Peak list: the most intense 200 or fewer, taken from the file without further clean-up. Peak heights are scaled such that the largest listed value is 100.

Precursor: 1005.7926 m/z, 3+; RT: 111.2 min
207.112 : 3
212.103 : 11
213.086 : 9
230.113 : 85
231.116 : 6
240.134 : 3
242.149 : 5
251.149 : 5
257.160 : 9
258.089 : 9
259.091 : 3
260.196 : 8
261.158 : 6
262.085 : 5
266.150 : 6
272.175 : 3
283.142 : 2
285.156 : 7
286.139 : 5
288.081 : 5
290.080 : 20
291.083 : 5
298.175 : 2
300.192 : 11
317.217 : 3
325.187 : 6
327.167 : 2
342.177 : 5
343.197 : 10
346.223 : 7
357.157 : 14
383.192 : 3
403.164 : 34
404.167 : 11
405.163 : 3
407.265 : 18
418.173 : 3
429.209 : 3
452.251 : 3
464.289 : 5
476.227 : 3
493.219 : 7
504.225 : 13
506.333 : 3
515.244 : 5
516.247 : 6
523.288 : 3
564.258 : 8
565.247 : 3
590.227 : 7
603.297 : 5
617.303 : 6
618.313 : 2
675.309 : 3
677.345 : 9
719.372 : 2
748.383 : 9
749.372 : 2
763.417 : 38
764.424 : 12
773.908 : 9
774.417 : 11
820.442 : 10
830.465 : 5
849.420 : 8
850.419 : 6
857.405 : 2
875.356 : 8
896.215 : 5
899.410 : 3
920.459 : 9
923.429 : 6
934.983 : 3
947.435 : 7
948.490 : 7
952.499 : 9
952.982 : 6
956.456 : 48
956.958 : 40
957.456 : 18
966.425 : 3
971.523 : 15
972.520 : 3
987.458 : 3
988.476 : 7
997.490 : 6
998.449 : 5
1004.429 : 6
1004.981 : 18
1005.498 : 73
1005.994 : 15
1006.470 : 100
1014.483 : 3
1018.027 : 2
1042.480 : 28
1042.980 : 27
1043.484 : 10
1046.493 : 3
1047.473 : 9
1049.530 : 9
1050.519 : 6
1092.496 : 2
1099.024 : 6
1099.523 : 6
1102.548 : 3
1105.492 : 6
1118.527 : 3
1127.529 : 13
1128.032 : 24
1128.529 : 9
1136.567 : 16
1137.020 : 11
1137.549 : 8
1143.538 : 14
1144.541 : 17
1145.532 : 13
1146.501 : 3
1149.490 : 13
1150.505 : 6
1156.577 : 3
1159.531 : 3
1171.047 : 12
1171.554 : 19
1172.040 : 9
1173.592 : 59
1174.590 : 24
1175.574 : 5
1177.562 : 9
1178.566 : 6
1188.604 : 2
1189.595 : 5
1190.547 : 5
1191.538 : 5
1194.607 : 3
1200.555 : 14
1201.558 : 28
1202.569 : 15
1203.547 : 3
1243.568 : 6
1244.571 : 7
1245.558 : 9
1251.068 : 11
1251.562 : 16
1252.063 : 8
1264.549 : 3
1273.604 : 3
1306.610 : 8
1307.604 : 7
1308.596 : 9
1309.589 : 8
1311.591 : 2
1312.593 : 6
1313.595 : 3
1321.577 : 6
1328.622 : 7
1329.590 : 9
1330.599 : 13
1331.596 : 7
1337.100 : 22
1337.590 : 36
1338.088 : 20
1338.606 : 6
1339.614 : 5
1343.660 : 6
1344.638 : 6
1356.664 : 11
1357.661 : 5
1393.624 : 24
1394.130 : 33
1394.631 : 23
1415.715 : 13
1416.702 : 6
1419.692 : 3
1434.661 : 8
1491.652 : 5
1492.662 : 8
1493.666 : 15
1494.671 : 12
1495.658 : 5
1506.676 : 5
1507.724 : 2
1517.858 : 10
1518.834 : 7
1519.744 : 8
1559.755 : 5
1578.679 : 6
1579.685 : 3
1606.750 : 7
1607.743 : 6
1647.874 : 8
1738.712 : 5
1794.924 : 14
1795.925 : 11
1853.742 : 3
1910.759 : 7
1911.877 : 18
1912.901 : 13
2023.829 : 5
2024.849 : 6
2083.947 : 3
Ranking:
1. TQLGDC[+57.0215]SGIGDPTH[+57.0215]YGYSTGQPC[+57.0215]VFIK	70%
Observed mass: 3014.356 Da
Ions assigned: y2 (260.196); y3 (407.265); y4 (506.333); y6 (763.417); y8 (948.490); y9 (1049.530); y10 (1136.567); y12 (1356.664); y13 (1519.744); y14++ (857.405); y16 (1911.877); y16++ (956.456); y18 (2083.947); y18++ (1042.480); y19++ (1099.024); y20++ (1127.529); y21++ (1171.047); y22++ (1251.068); y23++ (1308.596); y24++ (1337.100); y25++ (1393.624); b2 (230.113); b3 (343.197); b5 (515.244); y15-NH3++ (899.410); y16-H2O++ (947.435); y20-H2O++ (1118.527); b2-H2O (212.103); b2-NH3 (213.086); b3-H2O (325.187); b4-NH3 (383.192); int GQP (283.142); int LGD (286.139); int PC[+57.0215]V (357.157); int C[+57.0215]SGI (418.173); int PC[+57.0215]VF (504.225); b2 isotope (231.116); y6 isotope (764.424); y16++ isotope (956.958); y16++ 2nd isotope (957.456); y18++ isotope (1042.980); y18++ 2nd isotope (1043.484); y19++ isotope (1099.523); y20++ isotope (1128.032); y20++ 2nd isotope (1128.529); y21++ isotope (1171.554); y22++ isotope (1251.562); y22++ 2nd isotope (1252.063); y24++ isotope (1337.590); y24++ 2nd isotope (1338.088); y12 isotope (1357.661); y25++ isotope (1394.130); y25++ 2nd isotope (1394.631)

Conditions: The sample derives from Mus musculus. Experimental condition: genotype: wild type. The proteins underwent trypsin digestion. Note that the data were acquired on Q Exactive Plus with HCD fragmentation.